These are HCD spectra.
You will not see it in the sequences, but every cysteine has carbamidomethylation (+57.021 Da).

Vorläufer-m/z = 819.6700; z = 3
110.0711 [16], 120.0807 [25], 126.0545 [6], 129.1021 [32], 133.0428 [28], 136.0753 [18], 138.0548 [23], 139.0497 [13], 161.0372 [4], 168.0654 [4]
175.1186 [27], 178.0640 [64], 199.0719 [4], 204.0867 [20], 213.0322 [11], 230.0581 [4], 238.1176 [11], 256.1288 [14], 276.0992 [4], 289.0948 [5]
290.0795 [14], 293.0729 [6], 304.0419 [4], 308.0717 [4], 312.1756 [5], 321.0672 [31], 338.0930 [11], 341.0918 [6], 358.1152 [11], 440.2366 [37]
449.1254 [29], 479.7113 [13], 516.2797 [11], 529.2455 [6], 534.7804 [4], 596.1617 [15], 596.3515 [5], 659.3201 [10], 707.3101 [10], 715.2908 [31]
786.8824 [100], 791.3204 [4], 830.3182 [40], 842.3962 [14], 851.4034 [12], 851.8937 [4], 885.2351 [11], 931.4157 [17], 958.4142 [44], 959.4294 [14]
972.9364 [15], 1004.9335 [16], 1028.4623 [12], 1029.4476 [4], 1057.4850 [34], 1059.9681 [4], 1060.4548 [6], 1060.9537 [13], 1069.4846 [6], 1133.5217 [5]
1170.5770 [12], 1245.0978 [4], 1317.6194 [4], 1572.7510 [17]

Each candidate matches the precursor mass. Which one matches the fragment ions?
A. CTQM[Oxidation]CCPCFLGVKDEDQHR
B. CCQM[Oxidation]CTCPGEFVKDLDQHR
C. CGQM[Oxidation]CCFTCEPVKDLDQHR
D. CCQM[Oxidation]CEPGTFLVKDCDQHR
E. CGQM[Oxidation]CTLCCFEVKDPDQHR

D, namely CCQM[Oxidation]CEPGTFLVKDCDQHR. In terms of matched b and y ions, the counts are 3 for A, 9 for B, 3 for C, 21 for D and 3 for E.

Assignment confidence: 99%
Assignments: 110.0711 (Imm-H), 120.0807 (Imm-F), 133.0428 (a1), 175.1186 (y1), 238.1176 (PGT-H2O internal), 256.1288 (PGT internal), 276.0992 (QM[Oxidation] internal), 289.0948 (CQ internal), 290.0795 (CE internal), 293.0729 (a2), 308.0717 (M[Oxidation]C internal), 312.1756 (y2), 321.0672 (b2), 440.2366 (y3), 449.1254 (b3), 479.7113 (y7^2), 516.2797 (PGTFL internal), 529.2455 (y8^2), 596.1617 (b4), 659.3201 (y10^2), 715.2908 (y5), 786.8824 (y13^2), 830.3182 (y6), 842.3962 (y14-H2O^2), 851.4034 (y14^2), 885.2351 (b6), 931.4157 (y15^2), 958.4142 (y7), 972.9364 (y16-CH4SO^2), 1004.9335 (y16^2), 1057.4850 (y8), 1059.9681 (y17-H2O^2), 1060.4548 (y17-NH3^2), 1060.9537 (y17-NH3^2 iso1), 1170.5770 (y9), 1317.6194 (y10), 1572.7510 (y13)